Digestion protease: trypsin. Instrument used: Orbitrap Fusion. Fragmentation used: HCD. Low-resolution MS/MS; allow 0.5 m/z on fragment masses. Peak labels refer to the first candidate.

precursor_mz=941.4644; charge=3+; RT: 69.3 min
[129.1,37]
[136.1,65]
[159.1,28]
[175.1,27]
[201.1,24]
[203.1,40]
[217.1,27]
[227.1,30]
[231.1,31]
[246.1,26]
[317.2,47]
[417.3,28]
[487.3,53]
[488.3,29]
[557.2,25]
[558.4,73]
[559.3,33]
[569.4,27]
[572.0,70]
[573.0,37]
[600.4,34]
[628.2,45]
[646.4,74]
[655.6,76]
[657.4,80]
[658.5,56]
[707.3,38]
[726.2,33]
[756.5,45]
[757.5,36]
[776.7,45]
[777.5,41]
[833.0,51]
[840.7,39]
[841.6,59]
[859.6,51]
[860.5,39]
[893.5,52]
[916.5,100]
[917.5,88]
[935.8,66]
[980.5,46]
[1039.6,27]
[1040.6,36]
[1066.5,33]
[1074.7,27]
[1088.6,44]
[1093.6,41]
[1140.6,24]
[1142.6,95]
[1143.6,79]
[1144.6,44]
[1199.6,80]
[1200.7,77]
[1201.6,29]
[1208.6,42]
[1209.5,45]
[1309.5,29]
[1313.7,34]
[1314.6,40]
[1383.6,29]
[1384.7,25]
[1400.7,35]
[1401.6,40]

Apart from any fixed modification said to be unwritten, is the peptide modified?
No modifications to list.

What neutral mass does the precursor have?
Neutral mass: 2821.371 Da; formula: (m/z − 1.00728) × 3.

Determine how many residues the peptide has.
29 residues.

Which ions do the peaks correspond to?
m/z 175.1: y1 +R
m/z 246.1: y2 +A
m/z 317.2: y3 +A
m/z 159.1: y3^2
m/z 487.3: y5 +AV
m/z 558.4: y6 +A
m/z 657.4: y7 +V
m/z 756.5: y8 +V
m/z 859.6: y9 +C
m/z 916.5: y10 +G
m/z 1142.6: y12 +PE
m/z 572.0: y12^2
m/z 1199.6: y13 +G
m/z 600.4: y13^2
m/z 1313.7: y14 +N
m/z 1400.7: y15 +S
m/z 217.1: b4^2
m/z 893.5: b9
m/z 980.5: b10 +S
m/z 1093.6: b11 +L
m/z 1208.6: b12 +D
m/z 1309.5: b13 +T
m/z 1383.6: y15-NH3
m/z 1074.7: b22-H2O^2
m/z 935.8: parent-H2O^3
m/z 559.3: y6 M+1
m/z 1143.6: y12 M+1
m/z 1384.7: y15-NH3 M+1

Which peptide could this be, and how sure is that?
FRGAASSTDSLDTLSNGPEGCVVAAVAAR [firm]

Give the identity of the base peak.
The ion observed at m/z 916.5 is y10. It represents the last 10 residues (GCVVAAVAAR), charge 1+.

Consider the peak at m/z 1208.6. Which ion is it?
m/z 1208.6 is identified as b12, representing the first 12 residues (FRGAASSTDSLD), charge 1+.

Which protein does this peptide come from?
Neurofilament heavy polypeptide (Nefh, P19246), residues 65 to 93.